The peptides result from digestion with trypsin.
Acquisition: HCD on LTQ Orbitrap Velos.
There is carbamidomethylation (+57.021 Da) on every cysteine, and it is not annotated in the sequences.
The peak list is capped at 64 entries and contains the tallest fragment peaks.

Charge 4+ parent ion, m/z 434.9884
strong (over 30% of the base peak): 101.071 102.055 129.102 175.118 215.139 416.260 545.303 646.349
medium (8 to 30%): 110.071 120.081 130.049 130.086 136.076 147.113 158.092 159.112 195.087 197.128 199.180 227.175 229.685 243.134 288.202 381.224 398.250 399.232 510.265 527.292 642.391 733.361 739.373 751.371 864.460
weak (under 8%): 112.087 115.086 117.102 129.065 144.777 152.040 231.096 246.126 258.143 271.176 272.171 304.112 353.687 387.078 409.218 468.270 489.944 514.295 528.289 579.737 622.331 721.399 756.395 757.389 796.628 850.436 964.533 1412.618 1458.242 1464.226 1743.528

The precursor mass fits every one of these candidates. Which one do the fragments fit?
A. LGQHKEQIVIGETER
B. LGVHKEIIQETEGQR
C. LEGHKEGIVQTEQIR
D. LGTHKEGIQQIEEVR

C fits best. Matched ions (b and y): 1 for A, 1 for B, 8 for C and 3 for D.

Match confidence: 99%
Peak identities: imm. Q (101.07), imm. E (102.06), imm. H (110.07), imm. R-NH3 (112.09), y1-NH3 (158.09), y1 (175.12), int(GH) (195.09), a2 (215.14), int(TE) (231.10), b2 (243.13), int(KE) (258.14), y2-NH3 (271.18), y2 (288.20), y3-H2O (398.25), y3-NH3 (399.23), y3 (416.26), y4-H2O (527.29), y4 (545.30), y5 (646.35), b7-H2O (733.36), b7 (751.37), y6-H2O (756.40), y6-NH3 (757.39), b8 (864.46)